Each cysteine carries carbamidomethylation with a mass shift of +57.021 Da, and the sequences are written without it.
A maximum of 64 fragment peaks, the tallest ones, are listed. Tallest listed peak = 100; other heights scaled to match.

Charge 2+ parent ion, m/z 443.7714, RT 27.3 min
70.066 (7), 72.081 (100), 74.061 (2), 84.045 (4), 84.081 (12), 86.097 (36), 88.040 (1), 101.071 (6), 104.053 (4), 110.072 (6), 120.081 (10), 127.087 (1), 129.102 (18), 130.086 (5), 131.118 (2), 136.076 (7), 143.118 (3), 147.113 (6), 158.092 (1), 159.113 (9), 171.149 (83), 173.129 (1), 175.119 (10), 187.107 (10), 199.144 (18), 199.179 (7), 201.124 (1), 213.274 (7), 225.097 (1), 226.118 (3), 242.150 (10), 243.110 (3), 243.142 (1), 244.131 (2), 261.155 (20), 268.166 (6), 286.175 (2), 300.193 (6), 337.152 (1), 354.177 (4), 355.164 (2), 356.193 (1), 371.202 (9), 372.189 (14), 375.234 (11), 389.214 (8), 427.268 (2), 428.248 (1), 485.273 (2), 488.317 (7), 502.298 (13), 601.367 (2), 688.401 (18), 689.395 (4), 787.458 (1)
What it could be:
- VVSVIQNK (secure)
Modifications: none
Elemental formula: C39H71N11O12
Theoretical neutral mass: 885.5284 Da
Precursor error: -0.1 ppm
Explained intensity: 80%
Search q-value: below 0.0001
From protein: Alanine--tRNA ligase (DPMN_169393, A0A9D4DV47)
Species: Dreissena polymorpha
Order not shown by the fragments: none
Assigned peaks:
mz,ion
72.081,imm. V
84.045,imm. Q-NH3
84.081,imm. K-NH3
86.097,imm. L/I
101.071,imm. Q
129.102,y1-H2O
130.086,y1-NH3
147.113,y1
159.113,internal-VS-CO
171.149,a2
187.107,internal-VS
199.144,b2
242.150,internal-IQ
243.110,internal-QN
243.142,y4-NH3^2+
244.131,y2-NH3
261.155,y2
268.166,b3-H2O
286.175,b3
300.193,internal-SVI
356.193,internal-IQN
371.202,y3-H2O
372.189,y3-NH3
389.214,y3
428.248,internal-SVIQ
485.273,y4-NH3
502.298,y4
601.367,y5
688.401,y6

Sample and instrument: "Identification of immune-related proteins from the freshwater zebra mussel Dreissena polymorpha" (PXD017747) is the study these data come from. In terms of species, the sample is from Dreissena polymorpha. Digest: trypsin. Spectra were acquired on Q Exactive HF.